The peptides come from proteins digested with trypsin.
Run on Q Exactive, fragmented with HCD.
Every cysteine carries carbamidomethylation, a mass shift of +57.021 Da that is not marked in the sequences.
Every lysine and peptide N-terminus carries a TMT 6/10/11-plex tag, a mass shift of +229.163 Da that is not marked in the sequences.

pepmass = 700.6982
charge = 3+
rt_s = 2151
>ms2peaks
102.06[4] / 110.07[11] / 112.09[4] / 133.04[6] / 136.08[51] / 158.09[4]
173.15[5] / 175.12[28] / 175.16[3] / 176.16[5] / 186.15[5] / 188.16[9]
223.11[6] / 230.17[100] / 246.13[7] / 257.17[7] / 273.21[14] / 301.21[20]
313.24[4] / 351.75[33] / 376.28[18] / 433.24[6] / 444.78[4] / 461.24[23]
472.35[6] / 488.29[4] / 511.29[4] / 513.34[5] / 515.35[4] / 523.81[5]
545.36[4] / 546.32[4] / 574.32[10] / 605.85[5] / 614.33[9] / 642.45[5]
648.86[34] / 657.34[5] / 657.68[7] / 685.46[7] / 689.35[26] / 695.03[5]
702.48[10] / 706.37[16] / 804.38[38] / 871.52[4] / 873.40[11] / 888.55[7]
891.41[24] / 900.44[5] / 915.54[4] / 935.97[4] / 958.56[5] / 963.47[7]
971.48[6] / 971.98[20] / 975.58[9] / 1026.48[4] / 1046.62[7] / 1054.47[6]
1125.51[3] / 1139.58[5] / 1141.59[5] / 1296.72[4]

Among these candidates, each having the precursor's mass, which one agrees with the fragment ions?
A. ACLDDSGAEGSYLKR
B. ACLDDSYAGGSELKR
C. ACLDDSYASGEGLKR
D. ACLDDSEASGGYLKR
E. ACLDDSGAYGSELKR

Candidate C, ACLDDSYASGEGLKR.

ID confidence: almost certain, 99%
Fragment matches: 102.06: Imm-E, 112.09: Imm-R-17, 133.04: Imm-C(cam), 136.08: Imm-Y, 158.09: y1-17, 175.12: y1, 230.17: cleaved tag, 273.21: a1, 301.21: b1, 351.75: y4^2, 433.24: a2, 444.78: y6^2, 461.24: b2, 488.29: y7^2, 515.35: y2-17, 523.81: y8^2, 546.32: a3, 574.32: b3, 648.86: y10^2, 685.46: y4-17, 689.35: b4, 702.48: y4, 706.37: y11^2, 804.38: b5, 871.52: y6-17, 873.40: b6-18, 888.55: y6, 891.41: b6, 900.44: y14^2, 958.56: y7-17, 975.58: y7, 1026.48: a7, 1046.62: y8, 1054.47: b7, 1125.51: b8, 1296.72: y10